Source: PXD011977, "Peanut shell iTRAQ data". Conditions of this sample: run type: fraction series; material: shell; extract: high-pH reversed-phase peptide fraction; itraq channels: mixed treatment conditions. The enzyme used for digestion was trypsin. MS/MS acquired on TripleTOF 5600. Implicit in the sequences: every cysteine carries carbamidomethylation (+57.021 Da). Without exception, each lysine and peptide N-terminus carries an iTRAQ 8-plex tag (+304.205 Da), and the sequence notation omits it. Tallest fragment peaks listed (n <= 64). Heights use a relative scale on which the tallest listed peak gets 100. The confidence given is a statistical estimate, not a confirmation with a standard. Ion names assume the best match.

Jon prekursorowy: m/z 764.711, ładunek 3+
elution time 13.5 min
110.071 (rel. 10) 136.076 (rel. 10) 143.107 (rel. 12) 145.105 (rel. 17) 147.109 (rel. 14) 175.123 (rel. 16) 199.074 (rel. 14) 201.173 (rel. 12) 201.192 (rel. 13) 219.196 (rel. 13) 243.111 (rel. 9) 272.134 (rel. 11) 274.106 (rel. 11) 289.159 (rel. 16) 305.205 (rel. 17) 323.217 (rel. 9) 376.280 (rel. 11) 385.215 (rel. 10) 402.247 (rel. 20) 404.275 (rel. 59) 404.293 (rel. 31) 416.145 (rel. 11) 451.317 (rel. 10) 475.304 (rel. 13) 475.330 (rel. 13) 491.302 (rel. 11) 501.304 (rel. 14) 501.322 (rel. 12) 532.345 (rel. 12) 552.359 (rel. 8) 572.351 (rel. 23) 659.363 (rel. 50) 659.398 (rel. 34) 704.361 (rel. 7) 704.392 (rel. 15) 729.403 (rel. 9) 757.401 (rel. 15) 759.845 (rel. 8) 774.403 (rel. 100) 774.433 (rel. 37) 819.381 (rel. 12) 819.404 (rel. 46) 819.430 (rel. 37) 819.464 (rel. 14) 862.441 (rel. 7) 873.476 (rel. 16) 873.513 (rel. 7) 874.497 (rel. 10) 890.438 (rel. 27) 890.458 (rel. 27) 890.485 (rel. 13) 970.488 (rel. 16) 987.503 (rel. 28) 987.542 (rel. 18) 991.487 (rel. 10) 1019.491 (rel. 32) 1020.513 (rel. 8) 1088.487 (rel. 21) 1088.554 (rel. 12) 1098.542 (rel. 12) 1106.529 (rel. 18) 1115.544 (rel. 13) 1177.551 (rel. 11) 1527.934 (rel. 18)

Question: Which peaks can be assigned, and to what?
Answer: 289.159 -> y2; 402.247 -> y3; 501.322 -> y4; 572.351 -> y5; 774.403 -> y7; 873.476 -> y8; 987.503 -> y9; 404.275 -> b1; 532.345 -> b3; 704.392 -> b5; 819.404 -> b6; 890.458 -> b7; 1019.491 -> b8; 1106.529 -> b9; 1177.551 -> b10; 272.134 -> y2-NH3; 385.215 -> y3-NH3; 970.488 -> y9-NH3; 1098.542 -> y10-NH3; 376.280 -> a1

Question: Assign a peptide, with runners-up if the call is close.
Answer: VAGGDDAESAQNVN[Deamidated]SAVLNR [very likely]

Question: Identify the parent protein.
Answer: AIG1-type G domain-containing protein (Ahy_B03g063372, A0A444ZX02), residues 301 to 320.

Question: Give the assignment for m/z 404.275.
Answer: mz=404.275; ion=b1; description=the first residue (V), charge 1+

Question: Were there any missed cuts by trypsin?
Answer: No.

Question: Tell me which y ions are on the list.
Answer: y2, y3, y4, y5, y7, y8 and y9.